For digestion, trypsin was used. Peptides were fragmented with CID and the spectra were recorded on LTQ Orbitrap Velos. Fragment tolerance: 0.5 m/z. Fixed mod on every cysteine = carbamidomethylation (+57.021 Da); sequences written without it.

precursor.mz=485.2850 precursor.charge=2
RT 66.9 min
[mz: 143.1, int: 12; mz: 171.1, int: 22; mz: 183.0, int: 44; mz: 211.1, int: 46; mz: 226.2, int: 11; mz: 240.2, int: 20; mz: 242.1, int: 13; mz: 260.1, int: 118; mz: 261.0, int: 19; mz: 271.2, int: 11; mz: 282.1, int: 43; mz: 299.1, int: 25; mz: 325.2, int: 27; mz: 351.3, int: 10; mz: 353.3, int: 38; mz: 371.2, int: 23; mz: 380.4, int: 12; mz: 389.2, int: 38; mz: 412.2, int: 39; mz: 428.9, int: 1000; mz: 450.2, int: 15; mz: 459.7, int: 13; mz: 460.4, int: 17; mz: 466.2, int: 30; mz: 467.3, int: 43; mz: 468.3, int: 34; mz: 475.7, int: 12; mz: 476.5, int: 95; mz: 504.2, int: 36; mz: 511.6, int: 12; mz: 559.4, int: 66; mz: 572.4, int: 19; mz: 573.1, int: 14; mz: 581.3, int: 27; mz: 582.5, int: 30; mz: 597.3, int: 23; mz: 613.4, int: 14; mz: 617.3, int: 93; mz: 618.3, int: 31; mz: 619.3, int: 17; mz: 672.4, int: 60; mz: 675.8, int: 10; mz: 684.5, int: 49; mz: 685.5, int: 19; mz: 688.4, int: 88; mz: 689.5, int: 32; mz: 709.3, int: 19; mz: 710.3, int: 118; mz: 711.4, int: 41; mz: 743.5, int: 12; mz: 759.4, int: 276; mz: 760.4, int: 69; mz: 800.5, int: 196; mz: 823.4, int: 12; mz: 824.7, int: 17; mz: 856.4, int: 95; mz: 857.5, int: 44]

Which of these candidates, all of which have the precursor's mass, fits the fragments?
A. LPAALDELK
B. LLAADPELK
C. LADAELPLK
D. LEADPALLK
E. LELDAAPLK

The answer is LPAALDELK, option A. b and y ions matched: 16 for A, 9 for B, 7 for C, 7 for D and 6 for E.

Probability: 99%
Annotation:
183.0: a2+
211.1: b2+
260.1: y2+
282.1: b3+
325.2: a4+
353.3: b4+
389.2: y3+
428.9: y8++
466.2: b5+
476.5: parent-H2O++
504.2: y4+
581.3: b6+
617.3: y5+
618.3: y5+ M+1
688.4: y6+
689.5: y6+ M+1
710.3: b7+
711.4: b7+ M+1
759.4: y7+
760.4: y7+ M+1
856.4: y8+
857.5: y8+ M+1